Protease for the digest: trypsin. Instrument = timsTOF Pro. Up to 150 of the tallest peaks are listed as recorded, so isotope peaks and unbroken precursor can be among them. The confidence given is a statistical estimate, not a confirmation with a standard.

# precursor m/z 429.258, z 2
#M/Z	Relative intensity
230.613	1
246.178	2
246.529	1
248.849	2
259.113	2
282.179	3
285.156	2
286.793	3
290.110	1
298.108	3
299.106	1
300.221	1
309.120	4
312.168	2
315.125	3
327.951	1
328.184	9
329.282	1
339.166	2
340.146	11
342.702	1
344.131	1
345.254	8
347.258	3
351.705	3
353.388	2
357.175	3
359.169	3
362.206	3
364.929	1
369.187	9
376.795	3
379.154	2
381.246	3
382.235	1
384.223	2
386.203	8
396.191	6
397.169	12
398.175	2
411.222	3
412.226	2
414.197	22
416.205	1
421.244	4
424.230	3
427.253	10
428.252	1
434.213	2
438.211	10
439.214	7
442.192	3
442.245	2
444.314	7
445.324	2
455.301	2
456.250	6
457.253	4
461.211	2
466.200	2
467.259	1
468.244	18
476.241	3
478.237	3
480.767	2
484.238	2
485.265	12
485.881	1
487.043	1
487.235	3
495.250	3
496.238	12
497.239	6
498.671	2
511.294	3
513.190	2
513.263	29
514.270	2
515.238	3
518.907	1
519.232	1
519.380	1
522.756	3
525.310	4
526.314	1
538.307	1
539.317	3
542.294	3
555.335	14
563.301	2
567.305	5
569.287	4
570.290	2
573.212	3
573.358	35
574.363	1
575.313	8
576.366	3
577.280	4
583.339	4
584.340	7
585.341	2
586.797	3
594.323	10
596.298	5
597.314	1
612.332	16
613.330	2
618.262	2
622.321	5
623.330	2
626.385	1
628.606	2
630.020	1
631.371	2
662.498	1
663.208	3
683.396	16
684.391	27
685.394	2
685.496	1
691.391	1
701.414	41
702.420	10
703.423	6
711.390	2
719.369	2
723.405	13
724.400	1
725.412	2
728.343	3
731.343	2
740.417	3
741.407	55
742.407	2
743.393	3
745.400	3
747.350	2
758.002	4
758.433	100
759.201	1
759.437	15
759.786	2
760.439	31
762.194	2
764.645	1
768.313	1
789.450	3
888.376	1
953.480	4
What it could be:
1. VGQEVVVK [almost certain]
Modified residues: none | Calculated mass: 856.5018 Da | Explained intensity: 62% | Backbone bonds with an ion: 7 of 7 | Order not shown by the fragments: none
Explained peaks:
* 246.18 = y2
* 285.16 = b3
* 315.13 = internal GQE
* 328.18 = internal EVV
* 339.17 = internal QEV-H2O
* 342.70 = y6-NH3²⁺
* 345.25 = y3
* 357.18 = internal QEV
* 386.20 = a4
* 396.19 = b4-H2O
* 397.17 = b4-NH3
* 398.18 = b4-NH3 13C
* 414.20 = b4
* 427.25 = internal EVVV
* 428.25 = internal EVVV 13C
* 444.31 = y4
* 485.27 = a5
* 495.25 = b5-H2O
* 496.24 = b5-NH3
* 497.24 = b5-NH3 13C
* 513.26 = b5
* 514.27 = b5 13C
* 555.34 = y5-H2O
* 573.36 = y5
* 574.36 = y5 13C
* 584.34 = a6
* 585.34 = a6 13C
* 594.32 = b6-H2O
* 612.33 = b6
* 613.33 = b6 13C
* 683.40 = y6-H2O
* 684.39 = y6-NH3
* 685.39 = y6-NH3 13C
* 701.41 = y6
* 702.42 = y6 13C
* 703.42 = y6 13C2
* 711.39 = b7
* 740.42 = y7-H2O
* 741.41 = y7-NH3
* 742.41 = y7-NH3 13C
* 758.43 = y7
* 759.44 = y7 13C